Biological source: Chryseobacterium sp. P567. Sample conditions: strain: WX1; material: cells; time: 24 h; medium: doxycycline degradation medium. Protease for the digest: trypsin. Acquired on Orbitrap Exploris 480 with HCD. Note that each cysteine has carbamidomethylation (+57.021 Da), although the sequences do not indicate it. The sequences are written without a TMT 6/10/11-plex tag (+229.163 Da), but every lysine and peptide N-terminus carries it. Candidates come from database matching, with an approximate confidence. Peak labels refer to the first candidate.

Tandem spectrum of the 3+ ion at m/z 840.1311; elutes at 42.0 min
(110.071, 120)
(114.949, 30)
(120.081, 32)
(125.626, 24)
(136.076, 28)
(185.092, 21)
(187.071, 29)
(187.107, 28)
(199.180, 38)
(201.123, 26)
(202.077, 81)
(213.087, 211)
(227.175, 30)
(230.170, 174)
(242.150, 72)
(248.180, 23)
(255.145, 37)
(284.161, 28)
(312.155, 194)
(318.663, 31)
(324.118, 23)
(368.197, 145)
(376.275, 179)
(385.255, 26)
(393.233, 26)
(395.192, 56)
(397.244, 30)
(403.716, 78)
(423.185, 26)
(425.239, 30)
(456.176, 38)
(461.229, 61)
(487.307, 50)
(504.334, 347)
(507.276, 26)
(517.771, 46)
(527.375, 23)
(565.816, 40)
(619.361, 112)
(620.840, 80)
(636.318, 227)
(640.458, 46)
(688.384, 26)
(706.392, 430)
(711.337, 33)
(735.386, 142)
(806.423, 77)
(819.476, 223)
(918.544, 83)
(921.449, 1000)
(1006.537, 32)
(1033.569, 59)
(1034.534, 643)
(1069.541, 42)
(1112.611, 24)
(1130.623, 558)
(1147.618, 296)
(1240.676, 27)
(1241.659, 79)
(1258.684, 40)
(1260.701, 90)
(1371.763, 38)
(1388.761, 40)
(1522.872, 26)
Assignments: y1 +K at 376.275, y2 +Q at 504.334, y3 +D at 619.361, y4 +S at 706.392, y5 +I at 819.476, y6 +V at 918.544, y7 +D at 1033.569, y8 +P at 1130.623, y8^2 at 565.816, y9 +Q at 1258.684, y10 +I at 1371.763, b1 +Y at 393.233, b2 +N at 507.276, b3 +E at 636.318, b4 +V at 735.386, b5 +A at 806.423, b6 +D at 921.449, b7 +L at 1034.534, b8 +I at 1147.618, b9 +I at 1260.701, b10 +Q at 1388.761, y2-NH3 at 487.307, y4-H2O at 688.384, y8-H2O at 1112.611, y9-H2O at 1240.676, y9-NH3 at 1241.659, y9-H2O^2 at 620.840, a7 at 1006.537, internal PD-CO at 185.092, internal AD at 187.071, internal LI-CO at 199.180, internal IS at 201.123, internal PD at 213.087, internal LI at 227.175, internal IQ at 242.150, internal PDV at 312.155, internal PDVI at 425.239, immonium Y at 136.076, cleaved tag at 230.170
Call: YNEVADLIIQPDVISDQK
Confidence: 99%
Modifications: only the fixed ones
Molecular formula: C107[13C]8H186N24[15N]2O36
Error: -0.7 ppm
Bond coverage: 17 of 17